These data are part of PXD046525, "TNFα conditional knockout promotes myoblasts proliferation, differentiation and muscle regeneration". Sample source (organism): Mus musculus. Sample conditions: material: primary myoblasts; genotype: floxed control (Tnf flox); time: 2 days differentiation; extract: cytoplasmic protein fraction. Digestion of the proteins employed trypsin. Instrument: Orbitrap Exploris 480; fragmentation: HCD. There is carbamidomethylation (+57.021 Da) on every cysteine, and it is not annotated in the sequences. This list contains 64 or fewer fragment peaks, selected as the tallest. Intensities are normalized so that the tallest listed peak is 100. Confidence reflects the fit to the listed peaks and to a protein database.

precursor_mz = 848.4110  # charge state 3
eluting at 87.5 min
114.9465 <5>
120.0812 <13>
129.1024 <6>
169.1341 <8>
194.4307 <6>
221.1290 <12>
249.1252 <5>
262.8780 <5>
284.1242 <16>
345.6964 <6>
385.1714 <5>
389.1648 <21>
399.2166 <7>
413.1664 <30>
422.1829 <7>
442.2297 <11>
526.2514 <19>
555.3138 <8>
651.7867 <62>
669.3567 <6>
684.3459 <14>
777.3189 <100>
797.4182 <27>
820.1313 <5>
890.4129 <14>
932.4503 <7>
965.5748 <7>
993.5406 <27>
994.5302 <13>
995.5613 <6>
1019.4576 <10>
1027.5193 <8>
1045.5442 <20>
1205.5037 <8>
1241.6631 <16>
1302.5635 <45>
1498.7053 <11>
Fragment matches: 422.1829 -> y3+ +CSR, 777.3189 -> y6+ +PEE, 389.1648 -> y6++, 890.4129 -> y7+ +L, 1019.4576 -> y8+ +E, 1205.5037 -> y10+ +GE, 1302.5635 -> y11+ +P, 651.7867 -> y11++, 1498.7053 -> y13+ +PV, 249.1252 -> b2+ +TF, 932.4503 -> b8+, 1045.5442 -> b9+ +L, 1241.6631 -> b11+ +PV, 1027.5193 -> b9-H2O+, 221.1290 -> a2+, 284.1242 -> int(PGE), 413.1664 -> int(PGEE), 526.2514 -> int(PGEEL), 120.0812 -> Imm-F
Putative peptide: TFPPDLNFLPVPGEELPEECSR, probability 90%
Formula: C114H171N27O37S
Calculated monoisotopic mass: 2542.2050 Da
Precursor mass error: +2.4 ppm
Intensity explained: 71%
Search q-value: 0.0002
Stretches of unproven order: T1-F2, P3-F8, P10-V11, G13-E14, P17-E19, C20-R22